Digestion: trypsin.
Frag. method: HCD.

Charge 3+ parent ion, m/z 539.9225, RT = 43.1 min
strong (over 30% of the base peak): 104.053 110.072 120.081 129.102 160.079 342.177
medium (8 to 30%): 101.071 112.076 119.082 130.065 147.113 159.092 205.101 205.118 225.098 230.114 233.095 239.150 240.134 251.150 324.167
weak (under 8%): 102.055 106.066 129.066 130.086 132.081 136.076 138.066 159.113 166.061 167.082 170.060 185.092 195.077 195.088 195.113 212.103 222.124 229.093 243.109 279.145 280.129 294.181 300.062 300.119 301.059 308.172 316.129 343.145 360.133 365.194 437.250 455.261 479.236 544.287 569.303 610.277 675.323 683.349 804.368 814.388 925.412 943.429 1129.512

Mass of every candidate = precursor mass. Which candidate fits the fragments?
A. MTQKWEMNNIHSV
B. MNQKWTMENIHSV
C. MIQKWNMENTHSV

A fits best.

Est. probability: 99%
Annotation: 205.118 = y2, 342.177 = y3, 455.261 = y4, 569.303 = y5, 683.349 = y6, 814.388 = y7, 943.429 = y8, 1129.512 = y9, 233.095 = b2, 675.323 = b5, 804.368 = b6, 324.167 = y3-18, 437.250 = y4-18, 925.412 = y8-18, 343.145 = b3-18, 205.101 = a2, 212.103 = TQ-18 internal, 225.098 = HS internal, 229.093 = NN internal, 230.114 = TQ internal, 251.150 = IH internal, 316.129 = WE internal, 360.133 = MNN internal, 365.194 = NIH internal, 479.236 = NNIH internal, 544.287 = TQKW internal, 101.071 = immonium Q, 102.055 = immonium E, 104.053 = immonium M, 110.072 = immonium H, 159.092 = immonium W